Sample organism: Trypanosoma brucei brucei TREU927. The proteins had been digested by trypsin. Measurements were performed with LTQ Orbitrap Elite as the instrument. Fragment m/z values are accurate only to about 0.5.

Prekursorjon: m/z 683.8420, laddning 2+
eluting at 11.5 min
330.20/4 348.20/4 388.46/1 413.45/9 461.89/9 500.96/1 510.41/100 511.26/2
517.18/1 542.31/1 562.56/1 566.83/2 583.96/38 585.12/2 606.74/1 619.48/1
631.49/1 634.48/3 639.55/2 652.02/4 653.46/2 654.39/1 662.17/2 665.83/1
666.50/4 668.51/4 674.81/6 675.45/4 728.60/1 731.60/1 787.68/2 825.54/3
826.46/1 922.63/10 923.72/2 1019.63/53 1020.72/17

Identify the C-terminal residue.
That is arginine (R).

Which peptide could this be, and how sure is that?
VTM[Oxidation]PPPPGGEVGGR
Confidence: secure
Other candidates: nothing close

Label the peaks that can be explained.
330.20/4 [b3-H2O] 348.20/4 [b3] 388.46/1 [unassigned] 413.45/9 [y9^2] 461.89/9 [y10^2] 500.96/1 [unassigned] 510.41/100 [y11^2] 511.26/2 [unassigned]
517.18/1 [unassigned] 542.31/1 [unassigned] 562.56/1 [unassigned] 566.83/2 [unassigned] 583.96/38 [y12^2] 585.12/2 [unassigned] 606.74/1 [unassigned] 619.48/1 [unassigned]
631.49/1 [unassigned] 634.48/3 [y13^2] 639.55/2 [unassigned] 652.02/4 [unassigned] 653.46/2 [unassigned] 654.39/1 [unassigned] 662.17/2 [unassigned] 665.83/1 [unassigned]
666.50/4 [unassigned] 668.51/4 [unassigned] 674.81/6 [prec-H2O^2] 675.45/4 [unassigned] 728.60/1 [unassigned] 731.60/1 [unassigned] 787.68/2 [unassigned] 825.54/3 [y9]
826.46/1 [y9 iso1] 922.63/10 [y10] 923.72/2 [y10 iso1] 1019.63/53 [y11] 1020.72/17 [y11 iso1]

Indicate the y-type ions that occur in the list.
y9, y10, y11, y12 and y13.